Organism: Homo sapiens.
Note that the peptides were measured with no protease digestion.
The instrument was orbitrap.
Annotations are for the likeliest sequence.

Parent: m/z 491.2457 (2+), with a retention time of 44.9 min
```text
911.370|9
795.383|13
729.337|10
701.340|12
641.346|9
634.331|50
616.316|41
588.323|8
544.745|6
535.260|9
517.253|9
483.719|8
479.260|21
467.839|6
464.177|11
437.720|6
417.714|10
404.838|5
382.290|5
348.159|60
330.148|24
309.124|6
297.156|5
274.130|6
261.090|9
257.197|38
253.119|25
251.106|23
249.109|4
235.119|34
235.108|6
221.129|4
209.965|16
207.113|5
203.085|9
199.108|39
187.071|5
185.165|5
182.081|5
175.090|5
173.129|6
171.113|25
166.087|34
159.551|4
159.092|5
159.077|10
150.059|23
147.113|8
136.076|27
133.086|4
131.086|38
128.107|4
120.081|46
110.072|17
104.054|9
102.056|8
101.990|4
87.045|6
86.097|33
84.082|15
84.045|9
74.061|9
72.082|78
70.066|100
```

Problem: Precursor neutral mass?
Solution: Multiplying (m/z − 1.00728) by 2 gives a neutral mass of 980.477 Da.

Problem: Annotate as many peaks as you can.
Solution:
mz,ion
150.059,y1 +M
251.106,y2 +T
348.159,y3 +P
235.119,b2 +HP
535.260,b6
634.331,b7 +V
330.148,y3-H2O
274.130,b3-H2O
517.253,b6-H2O
616.316,b7-H2O
171.113,internal-PT-CO
199.108,internal-PT
297.156,internal-PGAA
70.066,imm(P)
72.082,imm(V)
74.061,imm(T)
104.054,imm(M)
110.072,imm(H)

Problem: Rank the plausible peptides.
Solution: HPGAATVPTM (0.99)